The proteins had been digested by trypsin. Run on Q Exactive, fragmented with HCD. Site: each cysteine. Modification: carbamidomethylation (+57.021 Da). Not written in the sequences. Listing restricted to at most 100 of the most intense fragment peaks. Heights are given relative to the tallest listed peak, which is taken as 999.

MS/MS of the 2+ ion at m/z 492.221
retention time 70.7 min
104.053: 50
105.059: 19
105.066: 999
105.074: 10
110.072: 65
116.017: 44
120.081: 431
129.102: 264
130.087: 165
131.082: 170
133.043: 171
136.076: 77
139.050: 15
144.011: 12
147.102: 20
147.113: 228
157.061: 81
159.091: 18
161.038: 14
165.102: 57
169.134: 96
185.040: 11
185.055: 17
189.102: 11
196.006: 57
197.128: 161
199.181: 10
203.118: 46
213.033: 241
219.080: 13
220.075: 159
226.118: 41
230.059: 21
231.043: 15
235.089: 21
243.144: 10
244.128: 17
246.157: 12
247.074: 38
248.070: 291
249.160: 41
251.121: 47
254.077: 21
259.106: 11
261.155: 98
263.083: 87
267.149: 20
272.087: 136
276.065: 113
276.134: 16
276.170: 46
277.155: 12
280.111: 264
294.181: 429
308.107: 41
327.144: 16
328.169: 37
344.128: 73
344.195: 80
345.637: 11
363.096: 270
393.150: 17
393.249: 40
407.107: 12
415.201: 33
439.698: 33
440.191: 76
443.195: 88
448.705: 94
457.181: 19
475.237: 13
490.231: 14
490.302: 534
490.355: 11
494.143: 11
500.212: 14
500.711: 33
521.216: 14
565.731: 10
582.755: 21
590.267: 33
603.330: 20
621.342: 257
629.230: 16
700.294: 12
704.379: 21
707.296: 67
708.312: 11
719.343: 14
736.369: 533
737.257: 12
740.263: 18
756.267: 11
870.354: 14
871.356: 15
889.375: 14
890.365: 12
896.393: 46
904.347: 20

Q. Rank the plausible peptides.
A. SCDMPVFK 0.99

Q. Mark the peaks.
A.
147.113,y(1)
294.181,y(2)
393.249,y(3)
490.302,y(4)
621.342,y(5)
736.369,y(6)
896.393,y(7)
448.705,y(7)^2
248.070,b(2)
363.096,b(3)
129.102,y(1)-18
130.087,y(1)-17
276.170,y(2)-18
277.155,y(2)-17
719.343,y(6)-17
439.698,y(7)-18^2
440.191,y(7)-17^2
230.059,b(2)-18
220.075,a(2)
169.134,int(PV-28)
197.128,int(PV)
219.080,int(DM-28)
247.074,int(DM)
276.065,int(CD)
328.169,int(MPV)
344.128,int(DMP)
344.195,int(PVF)
407.107,int(CDM)
443.195,int(DMPV)
475.237,int(MPVF)
104.053,imm(M)
120.081,imm(F)
133.043,imm(C(cam))

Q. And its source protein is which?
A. Complement factor H (CFH, H9H3P6), residues 508 to 515; number of other genes with the same peptide: 1.